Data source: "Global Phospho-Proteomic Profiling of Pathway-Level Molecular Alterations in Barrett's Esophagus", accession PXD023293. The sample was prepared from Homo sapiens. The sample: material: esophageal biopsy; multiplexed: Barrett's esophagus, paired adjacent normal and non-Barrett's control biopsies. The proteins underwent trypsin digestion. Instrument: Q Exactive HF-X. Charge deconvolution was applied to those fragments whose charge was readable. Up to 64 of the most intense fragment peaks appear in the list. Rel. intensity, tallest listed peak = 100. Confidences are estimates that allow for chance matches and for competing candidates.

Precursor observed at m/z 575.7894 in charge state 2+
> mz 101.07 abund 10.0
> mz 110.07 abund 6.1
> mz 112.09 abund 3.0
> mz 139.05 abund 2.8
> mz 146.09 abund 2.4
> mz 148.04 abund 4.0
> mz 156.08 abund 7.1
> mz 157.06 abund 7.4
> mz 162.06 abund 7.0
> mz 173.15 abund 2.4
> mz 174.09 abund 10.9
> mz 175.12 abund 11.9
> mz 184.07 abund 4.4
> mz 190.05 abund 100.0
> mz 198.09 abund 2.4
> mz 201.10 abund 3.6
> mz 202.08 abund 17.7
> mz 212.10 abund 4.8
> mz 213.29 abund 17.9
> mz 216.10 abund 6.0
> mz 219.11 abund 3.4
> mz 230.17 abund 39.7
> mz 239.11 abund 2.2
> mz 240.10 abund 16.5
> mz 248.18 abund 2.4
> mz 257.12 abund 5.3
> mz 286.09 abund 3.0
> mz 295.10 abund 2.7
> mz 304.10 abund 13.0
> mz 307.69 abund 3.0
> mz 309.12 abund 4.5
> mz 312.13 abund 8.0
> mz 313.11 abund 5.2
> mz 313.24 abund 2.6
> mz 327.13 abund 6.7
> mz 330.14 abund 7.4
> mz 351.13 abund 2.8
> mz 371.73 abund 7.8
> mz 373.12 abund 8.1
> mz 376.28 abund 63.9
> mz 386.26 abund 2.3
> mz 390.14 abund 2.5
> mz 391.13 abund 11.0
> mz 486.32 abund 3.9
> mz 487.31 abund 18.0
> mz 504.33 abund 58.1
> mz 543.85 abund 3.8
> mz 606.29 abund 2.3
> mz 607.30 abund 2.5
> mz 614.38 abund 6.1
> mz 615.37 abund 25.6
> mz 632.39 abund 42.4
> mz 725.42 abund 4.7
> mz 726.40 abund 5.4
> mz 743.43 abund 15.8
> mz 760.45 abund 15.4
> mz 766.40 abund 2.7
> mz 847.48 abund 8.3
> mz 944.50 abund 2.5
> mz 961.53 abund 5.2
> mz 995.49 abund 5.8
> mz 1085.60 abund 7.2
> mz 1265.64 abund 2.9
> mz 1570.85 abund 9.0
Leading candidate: [Acetyl]-M[Oxidation]NSQQQK[TMT6plex]
Confidence: firm, 99%
Other candidates: none close
Modifications: acetylation on the N-terminus, oxidation on M1 and a TMT 6/10/11-plex tag on K7
Molecular formula: C43[13C]4H80N13[15N]O17S
Calculated mass: 1149.5651 Da
Error: -0.8 ppm
Intensity explained: 77%
Bonds covered: 6 of 6
Protein: Cornifin-A (SPRR1A, P35321)
Residues: 1-7
Taxon: Homo sapiens
Precursor neutral mass: 1149.564 Da
Stretches of unproven order: none
Fragment matches: {"b1": 190.05, "y1": 376.28, "y2": 504.33, "y3": 632.39, "cleaved tag": 230.17, "y3-NH3": 615.37, "y2-NH3": 487.31, "NS internal": 202.08, "b2-CH4SO": 240.10, "y4-NH3": 743.43, "y4": 760.45, "b2": 304.10, "b3": 391.13, "NS-CO internal": 174.09, "immonium Q": 101.07, "y5": 847.48, "b3-H2O": 373.12, "NSQ-H2O internal": 312.13, "NSQ internal": 330.14, "a1": 162.06, "b3-CH4SO": 327.13, "y3-H2O": 614.38, "SQ internal": 216.10, "QQ internal": 257.12, "y6": 961.53, "NS-H2O internal": 184.07, "y2-H2O": 486.32, "b2-H2O": 286.09, "y6-NH3": 944.50, "SQ-H2O internal": 198.09}